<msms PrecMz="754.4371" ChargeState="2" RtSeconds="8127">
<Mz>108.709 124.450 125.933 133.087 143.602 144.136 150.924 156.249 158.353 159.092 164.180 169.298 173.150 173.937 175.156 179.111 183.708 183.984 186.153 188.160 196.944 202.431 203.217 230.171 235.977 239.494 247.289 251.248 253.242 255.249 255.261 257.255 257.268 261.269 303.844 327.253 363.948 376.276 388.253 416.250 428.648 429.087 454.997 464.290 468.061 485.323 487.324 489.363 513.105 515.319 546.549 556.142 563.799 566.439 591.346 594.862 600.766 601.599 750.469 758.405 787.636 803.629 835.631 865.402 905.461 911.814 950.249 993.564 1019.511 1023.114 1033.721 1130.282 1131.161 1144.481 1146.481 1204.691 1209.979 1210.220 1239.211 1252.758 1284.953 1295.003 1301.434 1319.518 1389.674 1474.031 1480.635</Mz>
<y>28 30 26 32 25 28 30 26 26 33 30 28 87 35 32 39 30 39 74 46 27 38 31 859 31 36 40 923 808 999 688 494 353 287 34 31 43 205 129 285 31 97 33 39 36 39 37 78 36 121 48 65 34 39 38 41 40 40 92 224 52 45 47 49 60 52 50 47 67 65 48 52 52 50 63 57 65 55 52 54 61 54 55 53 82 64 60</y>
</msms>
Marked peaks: imm W (159.09), whole tag (230.17), y1 (376.28), a1 (388.25), b1 (416.25), a2 (487.32), y2 (489.36), b2 (515.32), y4 (750.47), b4 (758.41), b5 (905.46), y6 (993.56), b6 (1019.51)
Candidate sequences:
#1 [TMT6plex]-WVQDFNIK[TMT6plex] | 0.90
Formula: C66[13C]8H112N14[15N]2O17; Mass error: -0.3 ppm; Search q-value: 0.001; Source protein: Glutamine amidotransferase-like class 1 domain-containing protein 1 (A0A3Q2CLX3); Position in protein: 58-65; Protein's organism: Cyprinodon variegatus; Order taken from the database: Q3-D4

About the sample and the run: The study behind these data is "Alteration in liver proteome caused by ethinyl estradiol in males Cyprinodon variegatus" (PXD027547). Derived from Cyprinodon variegatus. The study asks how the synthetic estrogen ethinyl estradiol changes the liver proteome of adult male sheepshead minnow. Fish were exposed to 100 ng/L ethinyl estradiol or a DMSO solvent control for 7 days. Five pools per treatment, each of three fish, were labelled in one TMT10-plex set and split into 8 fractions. Conditions of this sample: run type: fraction series; material: liver; sex: male; TMT mix: 5 ethinyl estradiol 100 ng/L pools and 5 solvent control (DMSO) pools; time: 7 days exposure. Protease: trypsin. The data come from LTQ Orbitrap Elite.